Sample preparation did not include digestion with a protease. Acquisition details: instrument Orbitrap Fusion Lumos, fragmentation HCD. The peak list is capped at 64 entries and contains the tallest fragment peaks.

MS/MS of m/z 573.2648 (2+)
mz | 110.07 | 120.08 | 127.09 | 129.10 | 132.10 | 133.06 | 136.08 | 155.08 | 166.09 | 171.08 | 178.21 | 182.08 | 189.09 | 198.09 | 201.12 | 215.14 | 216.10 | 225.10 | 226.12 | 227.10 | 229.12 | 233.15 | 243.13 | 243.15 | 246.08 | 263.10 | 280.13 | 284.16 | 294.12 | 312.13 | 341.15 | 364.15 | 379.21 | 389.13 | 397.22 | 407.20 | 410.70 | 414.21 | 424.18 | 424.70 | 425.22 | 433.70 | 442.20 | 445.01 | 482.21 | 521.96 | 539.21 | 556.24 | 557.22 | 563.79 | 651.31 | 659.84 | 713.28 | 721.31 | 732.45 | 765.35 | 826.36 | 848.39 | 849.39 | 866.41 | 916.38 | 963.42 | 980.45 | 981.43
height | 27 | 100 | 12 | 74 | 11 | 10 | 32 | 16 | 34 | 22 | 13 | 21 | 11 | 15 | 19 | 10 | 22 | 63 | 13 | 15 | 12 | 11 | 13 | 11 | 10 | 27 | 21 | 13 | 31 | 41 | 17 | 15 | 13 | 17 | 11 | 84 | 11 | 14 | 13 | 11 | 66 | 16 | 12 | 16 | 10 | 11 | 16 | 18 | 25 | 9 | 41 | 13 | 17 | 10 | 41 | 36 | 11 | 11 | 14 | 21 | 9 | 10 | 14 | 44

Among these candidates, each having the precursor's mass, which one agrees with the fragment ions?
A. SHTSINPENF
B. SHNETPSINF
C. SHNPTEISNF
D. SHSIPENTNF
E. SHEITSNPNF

SHSIPENTNF (D). Totals of matched b and y ions: 6 for A, 6 for B, 6 for C, 11 for D and 6 for E.

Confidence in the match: 0.99
Marked peaks: 120.08 [immonium F], 407.20 [b4-H2O], 425.22 [b4], 225.10 [b2], 651.31 [b6], 312.13 [b3], 765.35 [b7], 166.09 [y1], 294.12 [b3-H2O], 110.07 [immonium H], 263.10 [y2-NH3], 216.10 [NT internal], 280.13 [y2], 866.41 [b8], 201.12 [SI internal], 556.24 [PENTN internal], 341.15 [PEN internal], 433.70 [b8++], 364.15 [y3-NH3], 198.09 [NT-H2O internal], 227.10 [PE internal], 980.45 [b9], 442.20 [PENT internal], 848.39 [b8-H2O], 424.70 [b8-H2O++], 397.22 [a4], 963.42 [b9-NH3], 482.21 [b9-NH3++], 721.31 [y6]